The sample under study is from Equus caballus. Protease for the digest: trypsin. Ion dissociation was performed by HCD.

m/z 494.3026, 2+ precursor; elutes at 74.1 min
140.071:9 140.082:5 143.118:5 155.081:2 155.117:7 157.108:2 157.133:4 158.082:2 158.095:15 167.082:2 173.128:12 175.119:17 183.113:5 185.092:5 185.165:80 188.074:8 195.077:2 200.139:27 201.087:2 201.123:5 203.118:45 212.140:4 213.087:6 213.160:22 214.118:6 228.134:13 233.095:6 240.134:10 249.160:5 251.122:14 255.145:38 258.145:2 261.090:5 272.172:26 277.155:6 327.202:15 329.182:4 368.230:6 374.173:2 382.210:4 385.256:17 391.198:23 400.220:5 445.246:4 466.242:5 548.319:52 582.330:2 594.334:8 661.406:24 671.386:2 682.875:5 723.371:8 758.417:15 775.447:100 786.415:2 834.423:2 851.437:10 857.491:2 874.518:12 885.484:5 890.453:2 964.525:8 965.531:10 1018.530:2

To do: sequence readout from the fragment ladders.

Neutral precursor mass: 986.591 Da, from m/z 494.3026 at charge 2+.

Here is the y series, read from the C-terminus and starting from water plus a proton (19.018):
y1 175.119: +156.101 = R
y2 272.172: +97.053 = P
y3 385.256: +113.084 = L/I
y4 548.319: +163.063 = Y
y5 661.406: +113.087 = L/I
y6 775.447: +114.041 = N
y7 874.518: +99.071 = V
Step from the last y ion to MH+: 113.08 = L/I

From a start of one proton (1.007), the b ions read from the N-terminal end:
b2 213.160: +212.153 = maybe L/I + V; order not shown
b3 327.202: +114.042 = N

The spectrum matches LVNLYLPR, whose calculated mass is 986.591 Da. The mass differences alone cannot distinguish L from I.

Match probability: 99%
Identified fragments: 175.119 -> y_1, 272.172 -> y_2, 385.256 -> y_3, 548.319 -> y_4, 661.406 -> y_5, 775.447 -> y_6, 874.518 -> y_7, 213.160 -> b_2, 327.202 -> b_3, 157.108 -> y_1-H2O, 255.145 -> y_2-NH3, 368.230 -> y_3-NH3, 758.417 -> y_6-NH3, 857.491 -> y_7-NH3, 185.165 -> a_2, 200.139 -> internal NL-CO, 214.118 -> internal VN, 228.134 -> internal NL, 249.160 -> internal LY-CO, 277.155 -> internal LY, 391.198 -> internal NLY